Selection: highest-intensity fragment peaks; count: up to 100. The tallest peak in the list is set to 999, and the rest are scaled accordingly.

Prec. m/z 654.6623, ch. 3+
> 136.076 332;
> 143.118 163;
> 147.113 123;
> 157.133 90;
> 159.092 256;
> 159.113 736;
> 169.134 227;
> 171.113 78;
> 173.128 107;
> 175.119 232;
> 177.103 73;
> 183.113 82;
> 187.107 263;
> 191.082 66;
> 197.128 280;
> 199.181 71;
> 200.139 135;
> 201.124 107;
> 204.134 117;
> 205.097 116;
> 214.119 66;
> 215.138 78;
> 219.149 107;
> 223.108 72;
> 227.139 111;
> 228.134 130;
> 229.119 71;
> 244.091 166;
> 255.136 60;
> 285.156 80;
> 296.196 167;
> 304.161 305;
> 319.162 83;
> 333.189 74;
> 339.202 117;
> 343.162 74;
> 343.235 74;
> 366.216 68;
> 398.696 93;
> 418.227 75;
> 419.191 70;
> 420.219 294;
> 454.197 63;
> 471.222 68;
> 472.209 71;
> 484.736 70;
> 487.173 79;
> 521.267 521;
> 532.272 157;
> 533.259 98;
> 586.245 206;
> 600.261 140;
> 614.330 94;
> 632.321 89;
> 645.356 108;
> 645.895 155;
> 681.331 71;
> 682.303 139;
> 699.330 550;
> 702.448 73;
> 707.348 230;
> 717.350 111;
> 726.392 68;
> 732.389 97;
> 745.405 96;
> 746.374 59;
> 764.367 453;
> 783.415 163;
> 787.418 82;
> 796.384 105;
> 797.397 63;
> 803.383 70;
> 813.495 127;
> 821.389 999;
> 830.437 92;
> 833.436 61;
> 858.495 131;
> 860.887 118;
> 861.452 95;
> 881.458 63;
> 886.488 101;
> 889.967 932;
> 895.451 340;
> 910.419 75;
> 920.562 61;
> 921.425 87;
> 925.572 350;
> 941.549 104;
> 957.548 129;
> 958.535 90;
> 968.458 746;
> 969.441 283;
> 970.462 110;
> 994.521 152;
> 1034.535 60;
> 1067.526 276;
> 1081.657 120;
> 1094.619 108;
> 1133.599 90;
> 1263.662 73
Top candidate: IDQDQVPVVFGGWTSASR
Certainty: high, 99%
Elemental formula: C87H132N24O28 | Intensity explained: 39% | Bond coverage: 14 of 17 | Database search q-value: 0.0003 | Termini: one end was not made by the enzyme
Labelled peaks: 159.09 [imm W] | 175.12 [y1] | 201.12 [a2] | 229.12 [b2] | 296.20 [internal-VPV] | 333.19 [y3] | 343.16 [internal-DQV] | 420.22 [y4] | 454.20 [b4-H2O] | 471.22 [internal-QDQV] | 472.21 [b4] | 484.74 [y9^2] | 521.27 [y5] | 600.26 [b5] | 632.32 [y12^2] | 682.30 [b6-NH3] | 699.33 [b6] | 707.35 [y6] | 764.37 [y7] | 796.38 [b7] | 803.38 [y8-H2O] | 821.39 [y8] | 895.45 [b8] | 968.46 [y9] | 994.52 [b9] | 1067.53 [y10] | 1263.66 [y12]

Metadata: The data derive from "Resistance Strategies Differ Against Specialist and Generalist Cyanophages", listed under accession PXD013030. Conditions of this sample: organism: Synechococcus; treatment: cyanophage infection. The sample was digested using trypsin. Peptides were fragmented with HCD and the spectra were recorded on Q Exactive.